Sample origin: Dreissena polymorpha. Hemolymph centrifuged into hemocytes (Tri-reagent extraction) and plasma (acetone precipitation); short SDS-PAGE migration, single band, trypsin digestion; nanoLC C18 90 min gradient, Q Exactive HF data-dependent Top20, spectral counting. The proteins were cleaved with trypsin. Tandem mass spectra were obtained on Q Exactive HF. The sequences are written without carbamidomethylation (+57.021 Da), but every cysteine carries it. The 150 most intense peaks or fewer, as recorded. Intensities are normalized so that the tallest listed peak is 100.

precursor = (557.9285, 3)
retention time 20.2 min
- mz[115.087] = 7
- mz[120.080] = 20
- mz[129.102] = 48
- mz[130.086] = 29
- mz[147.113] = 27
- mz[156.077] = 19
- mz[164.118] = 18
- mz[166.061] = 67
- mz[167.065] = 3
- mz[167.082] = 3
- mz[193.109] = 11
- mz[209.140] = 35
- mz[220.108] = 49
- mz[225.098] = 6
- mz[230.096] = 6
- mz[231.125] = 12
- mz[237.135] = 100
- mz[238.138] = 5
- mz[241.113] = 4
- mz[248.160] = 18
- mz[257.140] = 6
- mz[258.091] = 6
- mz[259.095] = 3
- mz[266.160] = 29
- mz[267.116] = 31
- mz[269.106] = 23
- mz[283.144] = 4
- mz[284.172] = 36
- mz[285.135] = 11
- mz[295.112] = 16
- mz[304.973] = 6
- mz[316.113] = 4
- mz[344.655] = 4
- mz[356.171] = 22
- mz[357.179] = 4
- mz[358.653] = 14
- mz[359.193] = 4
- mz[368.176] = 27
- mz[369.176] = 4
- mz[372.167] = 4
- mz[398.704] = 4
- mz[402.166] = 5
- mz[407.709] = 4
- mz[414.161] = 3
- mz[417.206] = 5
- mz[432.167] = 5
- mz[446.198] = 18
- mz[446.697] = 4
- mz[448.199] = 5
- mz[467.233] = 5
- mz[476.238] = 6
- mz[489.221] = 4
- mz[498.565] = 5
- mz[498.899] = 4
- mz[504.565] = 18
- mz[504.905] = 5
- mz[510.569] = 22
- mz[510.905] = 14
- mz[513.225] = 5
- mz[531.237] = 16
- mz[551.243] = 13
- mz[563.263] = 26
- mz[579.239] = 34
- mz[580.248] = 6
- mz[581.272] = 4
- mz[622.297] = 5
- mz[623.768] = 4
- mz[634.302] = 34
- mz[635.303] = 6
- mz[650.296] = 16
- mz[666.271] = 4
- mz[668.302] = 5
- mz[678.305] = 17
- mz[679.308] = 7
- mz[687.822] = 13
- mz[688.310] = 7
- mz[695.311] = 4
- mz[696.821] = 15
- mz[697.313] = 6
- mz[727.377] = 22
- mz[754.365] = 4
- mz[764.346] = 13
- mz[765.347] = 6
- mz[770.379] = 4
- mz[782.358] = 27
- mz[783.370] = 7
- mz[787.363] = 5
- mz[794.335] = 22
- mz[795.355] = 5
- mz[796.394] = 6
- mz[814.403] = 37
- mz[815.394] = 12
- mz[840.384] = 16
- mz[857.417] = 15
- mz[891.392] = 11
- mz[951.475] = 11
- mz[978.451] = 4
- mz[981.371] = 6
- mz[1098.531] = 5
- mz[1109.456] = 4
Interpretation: unassigned